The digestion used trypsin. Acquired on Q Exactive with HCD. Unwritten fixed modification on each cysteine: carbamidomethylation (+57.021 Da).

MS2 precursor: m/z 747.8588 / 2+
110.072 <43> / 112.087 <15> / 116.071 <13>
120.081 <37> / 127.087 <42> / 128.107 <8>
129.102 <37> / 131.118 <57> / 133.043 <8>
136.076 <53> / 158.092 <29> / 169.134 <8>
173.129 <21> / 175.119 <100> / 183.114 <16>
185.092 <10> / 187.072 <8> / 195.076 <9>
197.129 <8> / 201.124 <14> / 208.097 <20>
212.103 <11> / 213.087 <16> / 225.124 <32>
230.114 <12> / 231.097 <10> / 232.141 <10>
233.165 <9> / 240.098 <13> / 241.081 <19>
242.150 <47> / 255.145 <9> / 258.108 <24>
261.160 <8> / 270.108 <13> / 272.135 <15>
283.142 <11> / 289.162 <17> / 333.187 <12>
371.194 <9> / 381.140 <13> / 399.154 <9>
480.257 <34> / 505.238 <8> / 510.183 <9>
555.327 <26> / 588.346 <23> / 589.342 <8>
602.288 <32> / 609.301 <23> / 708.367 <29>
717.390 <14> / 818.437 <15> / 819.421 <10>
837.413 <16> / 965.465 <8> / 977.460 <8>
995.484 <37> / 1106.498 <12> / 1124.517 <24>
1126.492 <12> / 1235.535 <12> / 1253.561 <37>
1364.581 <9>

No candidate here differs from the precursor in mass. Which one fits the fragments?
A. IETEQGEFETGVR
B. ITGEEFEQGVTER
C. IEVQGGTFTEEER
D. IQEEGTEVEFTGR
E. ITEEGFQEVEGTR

IQEEGTEVEFTGR, listed as D.

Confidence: near certain, 99%
Fragment assignments:
* 175.119 = y1
* 232.141 = y2
* 333.187 = y3
* 480.257 = y4
* 609.301 = y5
* 708.367 = y6
* 837.413 = y7
* 995.484 = y9
* 1124.517 = y10
* 1253.561 = y11
* 242.150 = b2
* 371.194 = b3
* 158.092 = y1-NH3
* 977.460 = y9-H2O
* 1106.498 = y10-H2O
* 1364.581 = y12-NH3
* 225.124 = b2-NH3
* 187.072 = internal EG
* 213.087 = internal TE-H2O
* 230.114 = internal QE-CO
* 231.097 = internal TE
* 240.098 = internal QE-H2O
* 258.108 = internal QE
* 112.087 = immonium R-NH3
* 120.081 = immonium F